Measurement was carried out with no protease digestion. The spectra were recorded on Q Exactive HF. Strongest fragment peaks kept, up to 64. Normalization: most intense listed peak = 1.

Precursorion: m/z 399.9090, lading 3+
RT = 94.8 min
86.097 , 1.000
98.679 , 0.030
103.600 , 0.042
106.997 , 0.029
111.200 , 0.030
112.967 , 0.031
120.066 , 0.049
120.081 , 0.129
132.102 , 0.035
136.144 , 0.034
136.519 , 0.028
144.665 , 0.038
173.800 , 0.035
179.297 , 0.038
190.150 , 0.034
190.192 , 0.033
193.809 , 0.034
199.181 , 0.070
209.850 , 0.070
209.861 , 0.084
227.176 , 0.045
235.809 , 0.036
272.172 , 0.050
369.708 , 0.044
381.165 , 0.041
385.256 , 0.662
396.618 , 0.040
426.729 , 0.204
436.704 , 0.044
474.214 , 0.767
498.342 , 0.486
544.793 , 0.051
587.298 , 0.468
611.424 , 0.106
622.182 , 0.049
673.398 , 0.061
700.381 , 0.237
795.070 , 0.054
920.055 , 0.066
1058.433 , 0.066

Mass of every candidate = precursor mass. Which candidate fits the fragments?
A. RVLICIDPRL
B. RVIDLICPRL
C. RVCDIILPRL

C = RVCDIILPRL. The b and y ion matches total 2 for A, 2 for B and 7 for C.

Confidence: 0.99
What each peak is: 86.097: L/I immonium; 132.102: y1; 199.181: int(II-CO); 227.176: int(II); 385.256: y3; 474.214: b4; 498.342: y4; 587.298: b5; 611.424: y5; 700.381: b6